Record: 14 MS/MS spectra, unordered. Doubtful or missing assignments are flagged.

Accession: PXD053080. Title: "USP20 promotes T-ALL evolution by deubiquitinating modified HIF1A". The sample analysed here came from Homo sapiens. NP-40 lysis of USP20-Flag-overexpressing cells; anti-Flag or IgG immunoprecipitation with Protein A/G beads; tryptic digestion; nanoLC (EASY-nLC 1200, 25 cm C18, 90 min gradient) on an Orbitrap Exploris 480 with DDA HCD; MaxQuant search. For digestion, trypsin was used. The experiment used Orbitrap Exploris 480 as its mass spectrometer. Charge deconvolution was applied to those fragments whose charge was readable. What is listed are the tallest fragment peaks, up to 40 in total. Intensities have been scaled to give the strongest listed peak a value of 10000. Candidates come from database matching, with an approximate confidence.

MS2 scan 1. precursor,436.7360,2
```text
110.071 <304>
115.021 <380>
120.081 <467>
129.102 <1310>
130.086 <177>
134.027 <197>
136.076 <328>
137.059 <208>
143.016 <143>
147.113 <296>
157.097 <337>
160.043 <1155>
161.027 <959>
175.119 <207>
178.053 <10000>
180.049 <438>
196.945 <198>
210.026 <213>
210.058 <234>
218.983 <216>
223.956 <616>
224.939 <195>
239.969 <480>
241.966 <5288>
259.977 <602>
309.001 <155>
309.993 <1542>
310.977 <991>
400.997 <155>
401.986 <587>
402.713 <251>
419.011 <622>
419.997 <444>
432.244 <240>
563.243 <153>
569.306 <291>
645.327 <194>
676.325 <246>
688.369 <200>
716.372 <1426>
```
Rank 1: GVFHN[Deamidated]GLK
Assignment confidence: 0.65
Fragment annotation: 147.113 -> y1 | 432.244 -> y4 | 569.306 -> y5 | 716.372 -> y6 | 157.097 -> b2 | 130.086 -> y1-NH3 | 129.102 -> a2 | 110.071 -> imm(H) | 120.081 -> imm(F)

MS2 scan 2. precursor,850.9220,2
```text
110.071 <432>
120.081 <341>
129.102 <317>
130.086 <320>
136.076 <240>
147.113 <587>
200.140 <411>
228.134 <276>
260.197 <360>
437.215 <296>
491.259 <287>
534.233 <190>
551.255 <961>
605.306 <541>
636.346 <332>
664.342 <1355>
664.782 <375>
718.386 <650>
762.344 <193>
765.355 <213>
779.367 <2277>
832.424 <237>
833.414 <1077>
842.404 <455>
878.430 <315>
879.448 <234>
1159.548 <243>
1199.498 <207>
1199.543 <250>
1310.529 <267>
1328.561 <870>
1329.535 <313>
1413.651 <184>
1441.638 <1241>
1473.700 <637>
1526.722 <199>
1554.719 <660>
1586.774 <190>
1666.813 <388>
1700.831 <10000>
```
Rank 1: NLNSLFNNMEELIK with a sodium ion in place of a proton (+21.982 Da) (unlocalised)
Assignment confidence: 0.90
Protein match: Kinesin-like protein KIF11 (KIF11, P52732)
Residues: 537-550
Fragment annotation: 147.113 -> y1 | 260.197 -> y2 | 1159.548 -> y9 | 1473.700 -> y12 | 1586.774 -> y13 | 228.134 -> b2 | 1328.561 -> b11 | 1441.638 -> b12 | 1554.719 -> b13 | 129.102 -> y1-H2O | 130.086 -> y1-NH3 | 200.140 -> a2 | 1413.651 -> a12 | 1526.722 -> a13 | 842.404 -> precursor-NH3++ | 1700.831 -> precursor | 120.081 -> imm(F)

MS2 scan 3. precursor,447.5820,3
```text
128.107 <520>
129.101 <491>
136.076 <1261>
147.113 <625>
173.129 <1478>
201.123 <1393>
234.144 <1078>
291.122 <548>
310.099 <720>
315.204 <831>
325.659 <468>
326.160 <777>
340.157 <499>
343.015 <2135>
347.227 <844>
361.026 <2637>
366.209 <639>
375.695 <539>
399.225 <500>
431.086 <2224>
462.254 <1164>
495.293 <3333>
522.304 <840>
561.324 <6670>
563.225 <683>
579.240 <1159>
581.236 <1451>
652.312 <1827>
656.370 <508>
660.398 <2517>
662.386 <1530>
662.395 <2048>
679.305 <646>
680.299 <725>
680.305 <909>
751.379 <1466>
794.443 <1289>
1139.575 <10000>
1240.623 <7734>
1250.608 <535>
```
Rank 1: LHSAIYQNVPAK
Assignment confidence: 0.60
Fragment annotation: 147.113 -> y1 | 315.204 -> y3 | 656.370 -> y6 | 522.304 -> b5 | 129.101 -> y1-H2O | 201.123 -> y2-NH3 | 136.076 -> imm(Y)

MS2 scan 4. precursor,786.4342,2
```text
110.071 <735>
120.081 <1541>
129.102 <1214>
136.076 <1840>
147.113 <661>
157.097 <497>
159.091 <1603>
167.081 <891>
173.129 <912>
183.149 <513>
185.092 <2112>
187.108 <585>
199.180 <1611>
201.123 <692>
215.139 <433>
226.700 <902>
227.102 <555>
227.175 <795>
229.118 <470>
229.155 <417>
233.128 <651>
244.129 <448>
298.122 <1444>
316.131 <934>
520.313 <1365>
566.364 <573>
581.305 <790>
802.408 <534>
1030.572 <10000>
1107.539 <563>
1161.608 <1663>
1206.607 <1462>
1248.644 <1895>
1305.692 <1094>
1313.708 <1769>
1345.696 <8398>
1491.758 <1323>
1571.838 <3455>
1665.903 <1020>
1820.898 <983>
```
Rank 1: LLPSMPLNWPYLK
Assignment confidence: 0.99
Modifications: none
Protein match: Wolframin (WFS1, O76024)
Residues: 470-482
Order not fixed by the main ion series: P6-W9, P10-L12
Fragment annotation: 147.113 -> y1 | 520.313 -> y4 | 1030.572 -> y8 | 1161.608 -> y9 | 581.305 -> y9++ | 1248.644 -> y10 | 1345.696 -> y11 | 227.175 -> b2 | 129.102 -> y1-H2O | 199.180 -> a2 | 157.097 -> int(PS-CO) | 167.081 -> int(PS-H2O) | 185.092 -> int(PS) | 298.122 -> int(PSM-H2O) | 316.131 -> int(PSM) | 136.076 -> imm(Y) | 159.091 -> imm(W)

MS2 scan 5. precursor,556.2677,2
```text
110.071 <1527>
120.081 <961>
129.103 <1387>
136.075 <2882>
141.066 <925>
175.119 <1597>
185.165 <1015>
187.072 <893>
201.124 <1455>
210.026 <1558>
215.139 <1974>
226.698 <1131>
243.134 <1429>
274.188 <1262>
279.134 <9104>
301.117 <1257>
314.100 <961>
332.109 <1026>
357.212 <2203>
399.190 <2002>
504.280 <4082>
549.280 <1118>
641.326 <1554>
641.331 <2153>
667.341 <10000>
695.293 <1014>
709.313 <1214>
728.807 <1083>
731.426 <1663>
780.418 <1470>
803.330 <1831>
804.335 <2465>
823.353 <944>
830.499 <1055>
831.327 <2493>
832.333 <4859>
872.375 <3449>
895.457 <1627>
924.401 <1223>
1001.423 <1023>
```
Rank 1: ESDIYTEVR
Assignment confidence: 0.99
Modifications: none
Protein match: Cytoskeleton-associated protein 4 (CKAP4, Q07065)
Residues: 318-326
Order not fixed by the main ion series: E1-S2
Fragment annotation: 175.119 -> y1 | 274.188 -> y2 | 504.280 -> y4 | 667.341 -> y5 | 780.418 -> y6 | 895.457 -> y7 | 332.109 -> b3 | 709.313 -> b6 | 314.100 -> b3-H2O | 136.075 -> imm(Y)

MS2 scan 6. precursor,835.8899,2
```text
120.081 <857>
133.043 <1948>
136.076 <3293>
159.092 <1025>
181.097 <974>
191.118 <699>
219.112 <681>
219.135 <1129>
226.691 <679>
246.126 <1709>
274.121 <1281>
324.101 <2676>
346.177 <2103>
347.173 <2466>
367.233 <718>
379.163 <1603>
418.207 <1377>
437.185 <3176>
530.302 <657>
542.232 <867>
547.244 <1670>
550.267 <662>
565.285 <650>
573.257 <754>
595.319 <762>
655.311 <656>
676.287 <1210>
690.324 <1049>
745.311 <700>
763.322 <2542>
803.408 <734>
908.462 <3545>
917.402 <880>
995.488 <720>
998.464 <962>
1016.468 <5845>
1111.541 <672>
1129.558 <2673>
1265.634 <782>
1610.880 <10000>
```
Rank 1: AFQAEESPGVIYC[Carbamidomethyl]IS
Assignment confidence: 0.99
Modifications: carbamidomethylation on C13
Protein match: Ubiquitin carboxyl-terminal hydrolase 20 (USP20, Q9Y2K6)
Residues: 807-821
Order not fixed by the main ion series: A1-F2, P8-G9, I14-S15
Fragment annotation: 219.135 -> y2 | 379.163 -> y3 | 542.232 -> y4 | 655.311 -> y5 | 908.462 -> y8 | 995.488 -> y9 | 219.112 -> b2 | 347.173 -> b3 | 418.207 -> b4 | 547.244 -> b5 | 676.287 -> b6 | 763.322 -> b7 | 917.402 -> b9 | 1016.468 -> b10 | 1129.558 -> b11 | 745.311 -> b7-H2O | 998.464 -> b10-H2O | 1111.541 -> b11-H2O | 191.118 -> a2 | 246.126 -> int(C[Carbamidomethyl]I-CO) | 274.121 -> int(C[Carbamidomethyl]I) | 324.101 -> int(YC[Carbamidomethyl]) | 367.233 -> int(PGVI) | 437.185 -> int(IYC[Carbamidomethyl]) | 550.267 -> int(IYC[Carbamidomethyl]I) | 690.324 -> int(PGVIYC[Carbamidomethyl]) | 120.081 -> imm(F) | 133.043 -> imm(C(cam)) | 136.076 -> imm(Y)

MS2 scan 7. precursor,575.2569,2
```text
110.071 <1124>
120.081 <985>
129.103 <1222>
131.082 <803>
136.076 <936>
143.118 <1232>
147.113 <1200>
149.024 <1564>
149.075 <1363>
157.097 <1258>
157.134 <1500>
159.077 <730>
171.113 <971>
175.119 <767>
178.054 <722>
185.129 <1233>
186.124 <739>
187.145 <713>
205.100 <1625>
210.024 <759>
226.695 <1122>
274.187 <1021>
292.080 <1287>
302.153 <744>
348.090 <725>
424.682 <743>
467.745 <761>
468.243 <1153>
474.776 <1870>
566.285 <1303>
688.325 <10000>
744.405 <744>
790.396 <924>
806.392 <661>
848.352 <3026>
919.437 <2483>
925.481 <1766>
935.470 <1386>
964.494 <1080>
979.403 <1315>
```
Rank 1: GLMC[Carbamidomethyl]PADETR
Assignment confidence: 0.60
Fragment annotation: 175.119 -> y1 | 688.325 -> y6 | 848.352 -> y7 | 424.682 -> y7++ | 979.403 -> y8 | 171.113 -> b2 | 302.153 -> b3 | 143.118 -> a2

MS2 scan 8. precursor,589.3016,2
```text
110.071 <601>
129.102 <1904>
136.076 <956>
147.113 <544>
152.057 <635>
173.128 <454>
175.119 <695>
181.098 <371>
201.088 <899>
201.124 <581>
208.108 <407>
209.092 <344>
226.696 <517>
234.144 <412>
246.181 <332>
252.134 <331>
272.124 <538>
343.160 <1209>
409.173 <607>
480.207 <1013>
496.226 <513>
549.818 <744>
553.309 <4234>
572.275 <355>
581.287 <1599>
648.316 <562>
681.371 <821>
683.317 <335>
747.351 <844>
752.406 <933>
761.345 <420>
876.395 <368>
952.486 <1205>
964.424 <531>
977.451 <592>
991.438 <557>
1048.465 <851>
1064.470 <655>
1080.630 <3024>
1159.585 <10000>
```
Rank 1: QPAEAQPPSPR
Assignment confidence: 0.99
Modifications: none
Protein match: Ubiquitin carboxyl-terminal hydrolase 20 (USP20, Q9Y2K6)
Residues: 360-370
Order not fixed by the main ion series: Q1-P2, A3-E4, P7-P10
Fragment annotation: 175.119 -> y1 | 553.309 -> y5 | 681.371 -> y6 | 752.406 -> y7 | 952.486 -> y9 | 208.108 -> b2-H2O | 209.092 -> b2-NH3 | 409.173 -> b4-NH3 | 480.207 -> b5-NH3 | 272.124 -> int(AEA)

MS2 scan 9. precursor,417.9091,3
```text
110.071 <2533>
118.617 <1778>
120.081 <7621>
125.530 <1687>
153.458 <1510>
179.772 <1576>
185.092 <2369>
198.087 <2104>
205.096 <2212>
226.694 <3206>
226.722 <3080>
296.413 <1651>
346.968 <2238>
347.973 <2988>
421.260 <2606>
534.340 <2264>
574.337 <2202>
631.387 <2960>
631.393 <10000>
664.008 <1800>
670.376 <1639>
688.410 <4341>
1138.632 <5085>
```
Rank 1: no confident match

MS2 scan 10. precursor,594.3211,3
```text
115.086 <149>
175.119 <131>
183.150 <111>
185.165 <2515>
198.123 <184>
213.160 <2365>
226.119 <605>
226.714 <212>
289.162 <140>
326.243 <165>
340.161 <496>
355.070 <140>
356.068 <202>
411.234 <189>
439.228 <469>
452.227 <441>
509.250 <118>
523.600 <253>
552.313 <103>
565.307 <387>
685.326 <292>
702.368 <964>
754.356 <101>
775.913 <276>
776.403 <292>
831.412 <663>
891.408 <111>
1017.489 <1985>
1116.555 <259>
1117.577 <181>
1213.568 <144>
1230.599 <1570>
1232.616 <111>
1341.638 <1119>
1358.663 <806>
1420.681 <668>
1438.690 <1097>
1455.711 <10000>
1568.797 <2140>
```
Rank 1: VILPQNVWEHLYNR
Assignment confidence: 0.99
Modifications: none
Protein match: Ubiquitin carboxyl-terminal hydrolase 20 (USP20, Q9Y2K6)
Residues: 754-767
Order not fixed by the main ion series: V1-I2
Fragment annotation: 175.119 -> y1 | 289.162 -> y2 | 452.227 -> y3 | 565.307 -> y4 | 702.368 -> y5 | 831.412 -> y6 | 1017.489 -> y7 | 509.250 -> y7++ | 1116.555 -> y8 | 1230.599 -> y9 | 1358.663 -> y10 | 1455.711 -> y11 | 1568.797 -> y12 | 523.600 -> y12+++ | 213.160 -> b2 | 326.243 -> b3 | 1213.568 -> y9-NH3 | 1341.638 -> y10-NH3 | 1438.690 -> y11-NH3 | 185.165 -> a2 | 198.123 -> int(PQ-CO) | 226.119 -> int(PQ) | 340.161 -> int(PQN) | 439.228 -> int(PQNV) | 754.356 -> int(PQNVWE)

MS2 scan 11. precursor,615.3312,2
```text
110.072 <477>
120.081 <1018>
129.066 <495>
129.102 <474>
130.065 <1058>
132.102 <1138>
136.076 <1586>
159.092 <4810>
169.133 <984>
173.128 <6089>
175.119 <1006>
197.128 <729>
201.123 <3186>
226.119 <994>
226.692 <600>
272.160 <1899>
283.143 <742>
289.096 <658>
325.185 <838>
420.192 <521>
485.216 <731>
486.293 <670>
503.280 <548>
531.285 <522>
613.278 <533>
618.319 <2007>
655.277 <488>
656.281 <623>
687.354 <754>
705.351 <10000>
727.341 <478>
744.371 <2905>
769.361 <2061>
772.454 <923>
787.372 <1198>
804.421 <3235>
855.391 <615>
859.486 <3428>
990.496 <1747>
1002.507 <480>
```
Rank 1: SIALTPQVC[Carbamidomethyl]GAL
Assignment confidence: 0.80
Fragment annotation: 132.102 -> y1 | 420.192 -> y4 | 744.371 -> y7 | 201.123 -> b2 | 272.160 -> b3 | 486.293 -> b5 | 727.341 -> y7-NH3 | 173.128 -> a2 | 289.096 -> int(C[Carbamidomethyl]GA) | 325.185 -> int(PQV) | 485.216 -> int(PQVC[Carbamidomethyl]) | 613.278 -> int(PQVC[Carbamidomethyl]GA)

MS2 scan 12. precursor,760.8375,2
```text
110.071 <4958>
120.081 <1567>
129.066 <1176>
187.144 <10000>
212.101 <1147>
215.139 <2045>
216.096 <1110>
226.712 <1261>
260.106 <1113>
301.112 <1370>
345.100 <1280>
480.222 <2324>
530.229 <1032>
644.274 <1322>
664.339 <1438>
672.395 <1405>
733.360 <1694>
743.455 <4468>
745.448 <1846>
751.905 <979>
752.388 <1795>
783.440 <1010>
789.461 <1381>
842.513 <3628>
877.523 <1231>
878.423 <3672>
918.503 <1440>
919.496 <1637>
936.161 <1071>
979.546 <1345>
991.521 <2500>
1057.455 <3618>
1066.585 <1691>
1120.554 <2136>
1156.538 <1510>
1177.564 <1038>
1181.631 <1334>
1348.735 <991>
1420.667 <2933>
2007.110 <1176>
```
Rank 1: SGPEYASFFAVMGAS
Assignment confidence: 0.60
Fragment annotation: 1057.455 -> b10 | 1156.538 -> b11 | 216.096 -> y3-H2O | 120.081 -> imm(F)

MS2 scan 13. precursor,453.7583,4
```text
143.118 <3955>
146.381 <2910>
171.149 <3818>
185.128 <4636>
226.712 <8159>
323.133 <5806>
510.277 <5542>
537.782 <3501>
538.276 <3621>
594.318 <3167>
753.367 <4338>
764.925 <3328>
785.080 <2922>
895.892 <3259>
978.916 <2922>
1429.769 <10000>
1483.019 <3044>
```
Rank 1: LAVVELLLAHGADPTHR
Assignment confidence: 0.90
Modifications: none
Order not fixed by the main ion series: L1-A2, E5-L6, L8-H10, G11-D13, P14-R17
Fragment annotation: 510.277 -> y4 | 753.367 -> y7 | 537.782 -> y10++ | 594.318 -> y11++ | 1429.769 -> y13 | 764.925 -> y14++ | 185.128 -> b2

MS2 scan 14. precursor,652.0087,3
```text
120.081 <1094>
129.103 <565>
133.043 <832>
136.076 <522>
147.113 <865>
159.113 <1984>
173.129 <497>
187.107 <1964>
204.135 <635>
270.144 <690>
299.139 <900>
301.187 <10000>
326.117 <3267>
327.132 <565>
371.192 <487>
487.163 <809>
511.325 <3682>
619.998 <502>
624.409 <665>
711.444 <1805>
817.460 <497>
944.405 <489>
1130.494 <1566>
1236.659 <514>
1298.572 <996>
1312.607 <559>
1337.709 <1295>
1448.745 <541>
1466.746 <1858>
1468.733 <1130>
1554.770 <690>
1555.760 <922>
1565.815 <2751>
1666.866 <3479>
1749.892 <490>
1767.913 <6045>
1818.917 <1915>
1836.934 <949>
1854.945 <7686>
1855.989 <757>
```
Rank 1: VSTTVETFQDLSLPIPGK with a sodium ion in place of a proton (+21.982 Da) (unlocalised)
Assignment confidence: 0.90
Protein match: Ubiquitin carboxyl-terminal hydrolase 20 (USP20, Q9Y2K6)
Residues: 465-482
Fragment annotation: 147.113 -> y1 | 204.135 -> y2 | 301.187 -> y3 | 511.325 -> y5 | 624.409 -> y6 | 711.444 -> y7 | 1236.659 -> y11 | 1337.709 -> y12 | 1466.746 -> y13 | 1565.815 -> y14 | 1666.866 -> y15 | 1767.913 -> y16 | 1854.945 -> y17 | 187.107 -> b2 | 1130.494 -> b10 | 129.103 -> y1-H2O | 1448.745 -> y13-H2O | 1749.892 -> y16-H2O | 1836.934 -> y17-H2O | 270.144 -> b3-H2O | 371.192 -> b4-H2O | 1312.607 -> b12-H2O | 159.113 -> a2 | 120.081 -> imm(F)